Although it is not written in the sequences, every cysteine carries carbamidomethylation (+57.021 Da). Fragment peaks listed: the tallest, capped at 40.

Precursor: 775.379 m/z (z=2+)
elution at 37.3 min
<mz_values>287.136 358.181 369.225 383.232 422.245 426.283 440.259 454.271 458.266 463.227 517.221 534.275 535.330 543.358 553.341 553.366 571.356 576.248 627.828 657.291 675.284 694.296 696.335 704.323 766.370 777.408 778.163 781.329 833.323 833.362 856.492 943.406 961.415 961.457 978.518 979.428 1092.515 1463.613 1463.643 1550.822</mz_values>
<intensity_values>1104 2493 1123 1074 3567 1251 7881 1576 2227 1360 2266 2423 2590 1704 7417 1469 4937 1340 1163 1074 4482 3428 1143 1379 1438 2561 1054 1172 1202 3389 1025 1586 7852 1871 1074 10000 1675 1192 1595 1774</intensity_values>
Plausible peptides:
1. VASISLPTSCASAGTQ [90%]
Modified residues: only the fixed ones
Formula: C63H108N18O25S
Share of listed intensity explained: 54%
Backbone bonds with an ion: 5 of 15
Protein: Serine protease 1 (PRSS1, P00760)
Protein's organism: Bos taurus
Observed mass: 1548.743 Da
Specificity: one end was not made by the enzyme
Order taken from the database: V1-S5, P7-T8, C10-A11, S12-Q16
Marked peaks: [(287.136, "y3-H2O"), (358.181, "y4-H2O"), (440.259, "b5-H2O"), (458.266, "b5"), (463.227, "y5"), (543.358, "a6"), (553.341, "b6-H2O"), (571.356, "b6"), (694.296, "y7"), (781.329, "y8"), (856.492, "b9"), (961.415, "y10-H2O"), (979.428, "y10"), (1092.515, "y11")]

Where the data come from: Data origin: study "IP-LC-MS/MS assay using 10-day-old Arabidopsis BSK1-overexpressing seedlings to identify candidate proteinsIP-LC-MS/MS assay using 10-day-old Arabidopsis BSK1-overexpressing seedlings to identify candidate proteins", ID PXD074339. Taxonomy: Arabidopsis thaliana. Conditions of this sample: material: seedlings; time: 10 days; extract: anti-GFP immunoprecipitation. Digestion protease: trypsin. Precursors were fragmented using CID; instrument: timsTOF Pro.